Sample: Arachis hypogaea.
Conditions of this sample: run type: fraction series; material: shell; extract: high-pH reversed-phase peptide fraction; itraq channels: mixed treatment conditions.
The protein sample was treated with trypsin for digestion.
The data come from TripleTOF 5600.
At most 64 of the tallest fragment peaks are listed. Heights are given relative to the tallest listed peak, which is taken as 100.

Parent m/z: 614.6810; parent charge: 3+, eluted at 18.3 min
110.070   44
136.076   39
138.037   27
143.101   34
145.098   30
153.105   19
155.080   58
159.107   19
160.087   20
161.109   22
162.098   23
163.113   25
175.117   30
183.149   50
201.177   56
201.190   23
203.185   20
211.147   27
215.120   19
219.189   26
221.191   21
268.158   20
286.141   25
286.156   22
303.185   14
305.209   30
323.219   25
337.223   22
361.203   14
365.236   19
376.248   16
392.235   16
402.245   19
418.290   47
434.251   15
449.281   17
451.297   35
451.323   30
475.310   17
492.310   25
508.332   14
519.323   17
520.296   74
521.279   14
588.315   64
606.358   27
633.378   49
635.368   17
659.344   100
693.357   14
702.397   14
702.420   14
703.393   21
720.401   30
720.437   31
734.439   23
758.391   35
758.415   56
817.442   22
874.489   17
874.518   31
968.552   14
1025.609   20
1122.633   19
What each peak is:
m/z 175.117: y1
m/z 402.245: y3
m/z 588.315: y5
m/z 659.344: y6
m/z 758.415: y7
m/z 968.552: y9
m/z 1122.633: y11
m/z 520.296: b3
m/z 633.378: b4
m/z 874.489: b7
m/z 286.156: y2-NH3
m/z 286.141: y5-NH3^2
m/z 702.420: b5-H2O
m/z 492.310: a3
m/z 305.209: intact tag
Plausible peptides:
1. (+304.21)-SGALSPGPIVAGEVQR (0.99)
Mods: an iTRAQ 8-plex tag on the N-terminus | Formula: C73[13C]7H136N23[15N]O25 | Precursor error: -5.5 ppm | Intensity explained: 31% | Precursor neutral mass: 1841.021 Da